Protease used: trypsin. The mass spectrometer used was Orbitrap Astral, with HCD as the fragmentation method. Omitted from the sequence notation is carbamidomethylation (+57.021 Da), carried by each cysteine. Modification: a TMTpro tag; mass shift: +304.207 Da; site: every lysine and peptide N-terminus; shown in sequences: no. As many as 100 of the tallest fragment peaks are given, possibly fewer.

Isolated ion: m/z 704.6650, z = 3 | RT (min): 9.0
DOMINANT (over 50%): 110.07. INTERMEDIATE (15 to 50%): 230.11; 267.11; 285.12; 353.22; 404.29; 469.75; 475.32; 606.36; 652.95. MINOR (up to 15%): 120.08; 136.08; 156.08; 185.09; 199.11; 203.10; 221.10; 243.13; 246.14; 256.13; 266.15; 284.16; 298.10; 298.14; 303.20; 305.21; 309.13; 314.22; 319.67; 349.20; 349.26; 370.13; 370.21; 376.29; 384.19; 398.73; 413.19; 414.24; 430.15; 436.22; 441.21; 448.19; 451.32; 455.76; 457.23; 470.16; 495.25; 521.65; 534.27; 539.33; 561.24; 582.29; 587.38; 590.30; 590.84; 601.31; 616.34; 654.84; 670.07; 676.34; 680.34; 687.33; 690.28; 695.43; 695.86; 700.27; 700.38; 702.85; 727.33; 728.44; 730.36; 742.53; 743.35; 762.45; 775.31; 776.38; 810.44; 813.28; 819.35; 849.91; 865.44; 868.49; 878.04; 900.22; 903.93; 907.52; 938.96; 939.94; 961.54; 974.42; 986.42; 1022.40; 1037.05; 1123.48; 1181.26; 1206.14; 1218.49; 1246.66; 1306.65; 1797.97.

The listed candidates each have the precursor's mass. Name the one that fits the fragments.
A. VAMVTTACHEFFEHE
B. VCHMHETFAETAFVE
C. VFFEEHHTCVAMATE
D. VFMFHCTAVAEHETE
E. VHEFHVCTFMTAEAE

A, namely VAMVTTACHEFFEHE. b and y ions matched: 11 for A, 1 for B, 1 for C, 1 for D and 1 for E.

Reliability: confident, 99%
What each peak is:
Imm-H	110.07
b3	606.36
y2-H2O	267.11
b2	475.32
b1	404.29
y2	285.12
b11++	776.38
tag ion	305.21
y4	561.24
a1	376.29
Imm-F	120.08
b10++	702.85
y5-H2O	690.28
y13++	819.35
b12++	849.91
y7	974.42
b6	907.52